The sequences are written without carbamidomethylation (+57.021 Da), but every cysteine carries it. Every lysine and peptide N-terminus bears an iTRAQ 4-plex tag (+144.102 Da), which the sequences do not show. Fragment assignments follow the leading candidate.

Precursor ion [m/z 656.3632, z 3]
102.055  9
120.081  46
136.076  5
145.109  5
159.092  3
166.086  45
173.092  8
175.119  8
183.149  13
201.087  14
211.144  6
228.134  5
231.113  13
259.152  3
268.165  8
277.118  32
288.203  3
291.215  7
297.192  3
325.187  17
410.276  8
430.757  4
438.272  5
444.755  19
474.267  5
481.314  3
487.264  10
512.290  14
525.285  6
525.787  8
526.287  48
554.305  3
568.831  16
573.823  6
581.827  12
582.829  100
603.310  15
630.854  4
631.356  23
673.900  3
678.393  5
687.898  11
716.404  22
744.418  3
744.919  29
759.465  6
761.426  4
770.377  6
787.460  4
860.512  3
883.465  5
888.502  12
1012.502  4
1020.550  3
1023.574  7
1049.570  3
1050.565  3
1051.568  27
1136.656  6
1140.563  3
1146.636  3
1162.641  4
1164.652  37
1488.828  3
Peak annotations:
102.06 → imm(E)
120.08 → imm(F)
136.08 → imm(Y)
145.11 → whole tag
166.09 → y1
173.09 → internal AE-CO
183.15 → internal LP-CO
201.09 → internal AE
211.14 → internal LP
228.13 → internal IGG
259.15 → b1
268.17 → internal PIG
277.12 → y2-H2O
325.19 → internal PIGG
438.27 → internal PIGGL
444.76 → b5++
487.26 → b3
526.29 → b6++
573.82 → b7-H2O++
582.83 → b7++
631.36 → b8++
678.39 → internal KEYL
687.90 → b9++
716.40 → b10++
744.92 → b11++
759.47 → b4
860.51 → a5
888.50 → b5
1023.57 → a6
1051.57 → b6
1136.66 → a7
1146.64 → b7-H2O
1164.65 → b7
1488.83 → b11
Best candidate: NLDKEYLPIGGLAEF
Probability correct: 99%
Elemental formula: C86[13C]6H143N19[15N]2O26
Precursor error: +1.1 ppm
Source protein: Aspartate aminotransferase, mitochondrial (Got2, P05202)
Taxon: Mus musculus
Neutral mass: 1966.068 Da
Specificity: one end was not made by the enzyme

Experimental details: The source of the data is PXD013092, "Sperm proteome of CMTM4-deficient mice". Sample: Mus musculus. Sample conditions: material: sperm; itraq mix: Cmtm4 knockout and wild type. The proteins were cleaved with trypsin. Source instrument: Q Exactive.